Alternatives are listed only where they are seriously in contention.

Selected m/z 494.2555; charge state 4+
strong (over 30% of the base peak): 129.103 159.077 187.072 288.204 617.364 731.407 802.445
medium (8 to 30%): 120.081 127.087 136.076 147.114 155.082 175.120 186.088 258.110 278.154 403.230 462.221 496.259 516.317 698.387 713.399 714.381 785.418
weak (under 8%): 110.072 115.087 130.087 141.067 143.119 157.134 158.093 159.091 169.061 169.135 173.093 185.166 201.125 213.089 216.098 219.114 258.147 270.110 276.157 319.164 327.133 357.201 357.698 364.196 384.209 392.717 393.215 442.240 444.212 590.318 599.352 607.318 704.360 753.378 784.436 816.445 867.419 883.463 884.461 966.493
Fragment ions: 147.114 (y(1)), 276.157 (y(2)), 462.221 (y(4)), 590.318 (y(5)), 753.378 (y(6)), 867.419 (y(7)), 966.493 (y(8)), 607.318 (y(16)(3+)), 155.082 (b(2)), 785.418 (b(15)(2+)), 129.103 (y(1)-18), 130.087 (y(1)-17), 258.147 (y(2)-18), 444.212 (y(4)-18), 127.087 (a(2)), 136.076 (imm(Y))
Peptide call: PGPGDKPM[Oxidation]IVVNYKGEEK [70%]; alternatively PGP[Oxidation]GDKPMIVVNYKGEEK [25%]
These differ only in where the modification sits.
Neutral mass: 1972.993 Da

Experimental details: The digestion used trypsin. The experiment used HCD for fragmentation.